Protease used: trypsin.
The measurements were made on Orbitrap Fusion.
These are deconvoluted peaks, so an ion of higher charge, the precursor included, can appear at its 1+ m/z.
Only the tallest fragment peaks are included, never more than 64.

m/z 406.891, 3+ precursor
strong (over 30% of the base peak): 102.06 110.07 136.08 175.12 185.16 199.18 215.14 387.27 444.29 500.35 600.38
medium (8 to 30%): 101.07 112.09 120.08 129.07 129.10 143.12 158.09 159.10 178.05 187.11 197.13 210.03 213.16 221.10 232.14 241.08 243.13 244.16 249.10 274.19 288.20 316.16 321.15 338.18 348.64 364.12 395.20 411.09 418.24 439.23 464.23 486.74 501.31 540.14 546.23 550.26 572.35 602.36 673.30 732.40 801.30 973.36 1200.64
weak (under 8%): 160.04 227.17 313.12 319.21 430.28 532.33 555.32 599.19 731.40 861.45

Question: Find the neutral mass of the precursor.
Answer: 1217.651 Da, obtained as 3 × (m/z − 1.00728).

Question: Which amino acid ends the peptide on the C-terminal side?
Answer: Arginine, R.

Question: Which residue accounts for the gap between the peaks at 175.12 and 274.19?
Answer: A residue mass of 99.07, that of valine (V), matches the observed gap of 99.07.

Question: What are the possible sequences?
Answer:
#1 EHDVTHILVR, probability 99%

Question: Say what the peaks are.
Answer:
- 175.12: y1
- 110.07: Imm-H
- 387.27: y3
- 500.35: y4
- 102.06: a1
- 338.18: VTH internal
- 249.10: b2-H2O
- 112.09: Imm-R-NH3
- 158.09: y1-NH3
- 364.12: b3-H2O
- 274.19: y2
- 319.21: y5++

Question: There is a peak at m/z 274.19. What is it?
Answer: Peak m/z 274.19 -> y2: the last 2 residues (VR), charge 1+.